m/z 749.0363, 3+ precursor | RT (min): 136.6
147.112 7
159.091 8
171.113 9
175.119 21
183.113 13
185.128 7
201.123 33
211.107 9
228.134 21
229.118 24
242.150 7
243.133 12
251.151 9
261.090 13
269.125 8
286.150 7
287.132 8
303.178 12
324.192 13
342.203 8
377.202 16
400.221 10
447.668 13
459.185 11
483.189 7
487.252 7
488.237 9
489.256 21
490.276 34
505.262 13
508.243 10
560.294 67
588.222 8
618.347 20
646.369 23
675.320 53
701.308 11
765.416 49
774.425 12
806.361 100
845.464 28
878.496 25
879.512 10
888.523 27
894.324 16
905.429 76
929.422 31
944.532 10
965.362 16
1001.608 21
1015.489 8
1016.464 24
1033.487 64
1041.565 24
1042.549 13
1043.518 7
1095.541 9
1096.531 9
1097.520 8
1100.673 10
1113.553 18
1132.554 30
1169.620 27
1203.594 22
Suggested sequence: EVLEGTANDLAVQVMDAWQR (0.99)
PTMs: none; Elemental formula: C96H153N27O33S; Monoisotopic mass: 2244.0845 Da; Error: +1.2 ppm; Matched intensity: 54%; Taxon: Bdellovibrio bacteriovorus; Measured neutral mass: 2244.087 Da
Labelled peaks: y1 175.119, y2 303.178, y3 489.256, y4 560.294, y5 675.320, y6 806.361, y7 905.429, y8 1033.487, y9 1132.554, y10 1203.594, b2 229.118, b3 342.203, b9 929.422, y2-NH3 286.150, y8-NH3 1016.464, y8-H2O++ 508.243, b2-H2O 211.107, b3-H2O 324.192, b11-H2O 1095.541, a2 201.123, AV internal 171.113, LA internal 185.128, VQ internal 228.134, LE internal 243.133, Imm-W 159.091

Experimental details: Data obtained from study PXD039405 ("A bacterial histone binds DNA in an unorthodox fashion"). Recorded for this sample: organism: Bdellovibrio bacteriovorus; material: cells; extract: whole cell extract; method: Q Exactive, HCD, 120 min gradient. The enzyme used for digestion was trypsin. These are HCD spectra.